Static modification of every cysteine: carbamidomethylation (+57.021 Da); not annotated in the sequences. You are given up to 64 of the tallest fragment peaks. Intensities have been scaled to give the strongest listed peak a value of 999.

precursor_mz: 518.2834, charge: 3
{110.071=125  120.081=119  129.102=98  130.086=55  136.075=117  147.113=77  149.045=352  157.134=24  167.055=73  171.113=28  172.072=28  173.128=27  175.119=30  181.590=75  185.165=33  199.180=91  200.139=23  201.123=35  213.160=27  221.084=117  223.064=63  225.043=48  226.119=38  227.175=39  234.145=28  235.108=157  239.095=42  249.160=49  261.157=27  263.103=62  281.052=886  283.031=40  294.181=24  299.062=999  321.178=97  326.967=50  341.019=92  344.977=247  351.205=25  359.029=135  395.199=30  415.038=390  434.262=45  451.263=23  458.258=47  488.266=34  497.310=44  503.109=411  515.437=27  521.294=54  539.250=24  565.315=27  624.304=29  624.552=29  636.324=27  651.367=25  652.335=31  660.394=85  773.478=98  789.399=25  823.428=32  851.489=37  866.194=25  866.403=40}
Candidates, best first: {"PPTLLELHLDYNK": "about even, 55%"}
Neutral mass: 1551.828 Da
Peak assignments:
{110.071=125(imm H)  120.081=119(none)  129.102=98(y_1-18)  130.086=55(y_1-17)  136.075=117(imm Y)  147.113=77(y_1)  149.045=352(none)  157.134=24(none)  167.055=73(none)  171.113=28(none)  172.072=28(none)  173.128=27(none)  175.119=30(none)  181.590=75(none)  185.165=33(none)  199.180=91(none)  200.139=23(none)  201.123=35(none)  213.160=27(none)  221.084=117(none)  223.064=63(none)  225.043=48(none)  226.119=38(none)  227.175=39(none)  234.145=28(none)  235.108=157(none)  239.095=42(none)  249.160=49(none)  261.157=27(y_2)  263.103=62(none)  281.052=886(none)  283.031=40(none)  294.181=24(none)  299.062=999(none)  321.178=97(none)  326.967=50(none)  341.019=92(none)  344.977=247(none)  351.205=25(none)  359.029=135(none)  395.199=30(y_6^2)  415.038=390(none)  434.262=45(none)  451.263=23(b_8^2)  458.258=47(none)  488.266=34(none)  497.310=44(none)  503.109=411(none)  515.437=27(none)  521.294=54(none)  539.250=24(y_4)  565.315=27(b_10^2)  624.304=29(none)  624.552=29(none)  636.324=27(none)  651.367=25(b_6)  652.335=31(y_5)  660.394=85(none)  773.478=98(none)  789.399=25(y_6)  823.428=32(none)  851.489=37(none)  866.194=25(none)  866.403=40(none)}

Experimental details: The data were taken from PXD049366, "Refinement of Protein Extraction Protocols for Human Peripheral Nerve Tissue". The analysed material came from Homo sapiens. The sample: material: sural nerve tissue, fresh frozen; extract: RIPA buffer then 8 M urea, Bullet Blender; dose: 4700 µg tissue. Digestion was done with trypsin. How were the spectra acquired? On Orbitrap Eclipse, using HCD.